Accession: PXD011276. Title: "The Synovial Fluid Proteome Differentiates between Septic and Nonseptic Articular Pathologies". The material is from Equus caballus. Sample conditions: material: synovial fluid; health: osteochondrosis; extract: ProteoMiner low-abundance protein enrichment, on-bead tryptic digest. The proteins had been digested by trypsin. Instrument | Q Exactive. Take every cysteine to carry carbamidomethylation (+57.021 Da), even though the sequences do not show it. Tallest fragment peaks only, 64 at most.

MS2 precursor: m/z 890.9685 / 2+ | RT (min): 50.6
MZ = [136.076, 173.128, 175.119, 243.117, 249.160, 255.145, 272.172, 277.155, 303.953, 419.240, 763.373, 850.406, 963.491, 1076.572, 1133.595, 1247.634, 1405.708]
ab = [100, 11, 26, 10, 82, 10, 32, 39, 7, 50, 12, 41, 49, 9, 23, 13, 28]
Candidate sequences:
* LYVGTNGIISTQDFPR: very strong, 99%
Modifications: none; Mass error: +3.9 ppm; Share of listed intensity explained: 95%; Bond coverage: 11 of 15; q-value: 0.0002; From protein: Nidogen 2 (NID2, F6VYL1); Position in protein: 72-87; Protein's organism: Equus caballus; Precursor neutral mass: 1779.922 Da; Stretches of unproven order: L1-Y2, G4-T5, T11-D13
Labelled peaks:
mz,ion
136.076,immonium Y
175.119,y1
249.160,a2
255.145,y2-NH3
272.172,y2
277.155,b2
419.240,y3
763.373,y6
850.406,y7
963.491,y8
1076.572,y9
1133.595,y10
1247.634,y11
1405.708,y13